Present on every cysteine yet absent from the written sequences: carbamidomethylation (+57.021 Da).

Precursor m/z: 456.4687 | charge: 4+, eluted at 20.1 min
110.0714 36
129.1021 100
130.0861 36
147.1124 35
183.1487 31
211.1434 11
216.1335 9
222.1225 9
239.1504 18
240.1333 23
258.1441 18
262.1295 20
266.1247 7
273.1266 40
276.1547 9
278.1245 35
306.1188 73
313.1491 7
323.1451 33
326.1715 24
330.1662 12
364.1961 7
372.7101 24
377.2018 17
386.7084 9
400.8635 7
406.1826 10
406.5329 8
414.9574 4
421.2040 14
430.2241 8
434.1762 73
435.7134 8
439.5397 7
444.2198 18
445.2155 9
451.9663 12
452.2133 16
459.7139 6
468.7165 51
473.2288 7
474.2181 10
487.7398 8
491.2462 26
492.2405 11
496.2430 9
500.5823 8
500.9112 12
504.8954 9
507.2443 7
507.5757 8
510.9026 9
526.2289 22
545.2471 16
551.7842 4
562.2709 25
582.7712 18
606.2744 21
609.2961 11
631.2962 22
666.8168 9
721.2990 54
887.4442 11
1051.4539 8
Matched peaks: y1-H2O at 129.1021 | b3 at 306.1188 | b4 at 434.1762 | y6 at 721.2990 | y8++ at 468.7165 | b5-NH3++ at 273.1266 | immonium H at 110.0714 | y1-NH3 at 130.0861 | y1 at 147.1124 | a3 at 278.1245 | int. GHQ at 323.1451 | int. PL-CO at 183.1487 | y4 at 491.2462 | b5 at 562.2709 | int. PLD at 326.1715 | y9++ at 526.2289 | y11++ at 631.2962 | y5 at 606.2744 | y10++ at 582.7712 | b8++ at 444.2198 | b7+++ at 258.1441 | y3 at 377.2018 | p-NH3++++ at 452.2133 | b5-NH3 at 545.2471 | y11+++ at 421.2040 | b6++ at 330.1662 | p-H2O++++ at 451.9663 | b11++ at 609.2961 | b8 at 887.4442 | int. PL at 211.1434 | y4-NH3 at 474.2181 | a4 at 406.1826 | y2 at 276.1547 | b7++ at 386.7084 | int. SK at 216.1335 | b12++ at 666.8168 | y9 at 1051.4539 | b9++ at 487.7398 | b8-NH3++ at 435.7134 | b11+++ at 406.5329 | int. HQ at 266.1247 | y4-H2O at 473.2288 | y8-H2O++ at 459.7139 | b10++ at 551.7842
First choice: [Gln->pyro-Glu]-QGHQKPLDSKDDNTEK
Confidence: almost certain
Next best: n/a
Explained intensity: 83%
Backbone bonds with an ion: 13 of 15
Measured neutral mass: 1821.846 Da
Order not fixed by the main ion series: Q1-H3

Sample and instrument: Sample organism: Homo sapiens. Proteolysis: trypsin. How were the ions fragmented? By HCD.